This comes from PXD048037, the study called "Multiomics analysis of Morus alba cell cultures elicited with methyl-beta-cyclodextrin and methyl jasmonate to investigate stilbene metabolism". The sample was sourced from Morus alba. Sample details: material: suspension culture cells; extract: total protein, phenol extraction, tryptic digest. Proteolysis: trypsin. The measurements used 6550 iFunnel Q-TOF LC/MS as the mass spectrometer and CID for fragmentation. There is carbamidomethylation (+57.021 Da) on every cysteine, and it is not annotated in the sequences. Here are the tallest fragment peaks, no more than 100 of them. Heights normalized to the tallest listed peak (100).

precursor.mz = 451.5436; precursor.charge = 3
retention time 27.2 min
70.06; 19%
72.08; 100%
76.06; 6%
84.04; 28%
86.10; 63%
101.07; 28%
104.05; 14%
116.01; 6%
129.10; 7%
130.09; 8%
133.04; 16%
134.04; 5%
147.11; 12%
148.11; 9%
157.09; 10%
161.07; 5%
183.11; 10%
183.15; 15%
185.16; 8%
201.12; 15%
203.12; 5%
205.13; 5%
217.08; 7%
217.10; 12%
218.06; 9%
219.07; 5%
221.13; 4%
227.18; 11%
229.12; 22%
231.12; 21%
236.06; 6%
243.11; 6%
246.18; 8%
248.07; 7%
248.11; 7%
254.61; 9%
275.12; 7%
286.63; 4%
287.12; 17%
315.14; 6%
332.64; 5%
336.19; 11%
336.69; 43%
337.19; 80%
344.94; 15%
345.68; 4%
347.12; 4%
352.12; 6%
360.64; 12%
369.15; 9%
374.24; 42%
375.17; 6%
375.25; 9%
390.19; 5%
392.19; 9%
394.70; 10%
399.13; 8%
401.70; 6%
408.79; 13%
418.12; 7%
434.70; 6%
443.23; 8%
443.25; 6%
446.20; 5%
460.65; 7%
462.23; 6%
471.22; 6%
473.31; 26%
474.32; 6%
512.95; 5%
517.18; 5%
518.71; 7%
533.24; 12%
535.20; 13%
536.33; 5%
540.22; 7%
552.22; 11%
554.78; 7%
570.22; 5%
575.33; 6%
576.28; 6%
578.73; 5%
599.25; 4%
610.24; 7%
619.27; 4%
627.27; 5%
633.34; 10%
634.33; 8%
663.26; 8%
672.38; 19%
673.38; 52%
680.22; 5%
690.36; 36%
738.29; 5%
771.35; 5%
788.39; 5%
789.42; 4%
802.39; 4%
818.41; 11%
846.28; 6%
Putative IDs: {"VGMSCQGCVGAVK": "99%"}
Chemical formula: C53H93N17O18S3
Bonds covered: 11 of 12
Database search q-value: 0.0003
Neutral mass: 1351.609 Da
Order taken from the database: G10-A11
What each peak is: 72.08: Imm-V, 84.04: Imm-Q-NH3, 101.07: Imm-Q, 104.05: Imm-M, 129.10: a2, 130.09: y1-NH3, 147.11: y1, 157.09: b2, 246.18: y2, 345.68: y7++, 374.24: y4, 375.17: b4, 473.31: y5, 517.18: b5-H2O, 533.24: y10++, 535.20: b5, 627.27: y12++, 633.34: y6, 663.26: b6, 690.36: y7, 818.41: y8